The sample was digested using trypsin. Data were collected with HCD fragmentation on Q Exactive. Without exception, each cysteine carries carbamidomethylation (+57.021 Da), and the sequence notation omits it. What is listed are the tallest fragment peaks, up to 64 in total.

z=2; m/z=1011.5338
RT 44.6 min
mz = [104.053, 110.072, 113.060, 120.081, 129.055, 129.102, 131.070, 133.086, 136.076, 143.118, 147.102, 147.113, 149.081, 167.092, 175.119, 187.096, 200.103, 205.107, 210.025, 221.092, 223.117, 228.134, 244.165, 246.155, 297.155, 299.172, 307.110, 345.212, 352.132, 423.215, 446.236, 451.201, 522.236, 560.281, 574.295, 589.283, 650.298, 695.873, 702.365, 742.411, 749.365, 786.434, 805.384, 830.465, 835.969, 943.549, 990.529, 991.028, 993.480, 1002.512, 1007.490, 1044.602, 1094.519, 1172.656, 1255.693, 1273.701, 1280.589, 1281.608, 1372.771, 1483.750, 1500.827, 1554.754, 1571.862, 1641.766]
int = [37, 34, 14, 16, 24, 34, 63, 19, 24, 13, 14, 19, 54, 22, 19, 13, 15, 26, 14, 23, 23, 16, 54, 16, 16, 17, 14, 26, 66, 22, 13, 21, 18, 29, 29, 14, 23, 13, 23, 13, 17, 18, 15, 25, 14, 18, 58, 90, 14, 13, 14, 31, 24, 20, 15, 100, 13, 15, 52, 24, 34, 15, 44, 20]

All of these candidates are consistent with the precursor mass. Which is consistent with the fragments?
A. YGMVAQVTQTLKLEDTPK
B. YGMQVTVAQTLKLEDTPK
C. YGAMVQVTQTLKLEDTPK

Select A (YGMVAQVTQTLKLEDTPK). Tally of matched b and y ions: 21 for A, 12 for B and 16 for C.

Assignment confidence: confident
What each peak is: 147.113 [y1] | 244.165 [y2] | 345.212 [y3] | 589.283 [y5] | 702.365 [y6] | 830.465 [y7] | 943.549 [y8] | 1044.602 [y9] | 1172.656 [y10] | 1273.701 [y11] | 1372.771 [y12] | 1500.827 [y13] | 1571.862 [y14] | 786.434 [y14(2+)] | 835.969 [y15(2+)] | 221.092 [b2] | 352.132 [b3] | 451.201 [b4] | 522.236 [b5] | 650.298 [b6] | 749.365 [b7] | 129.102 [y1-18] | 1255.693 [y11-18] | 742.411 [y13-17(2+)] | 200.103 [int AQ] | 228.134 [int QV] | 299.172 [int VAQ] | 104.053 [immonium M] | 136.076 [immonium Y]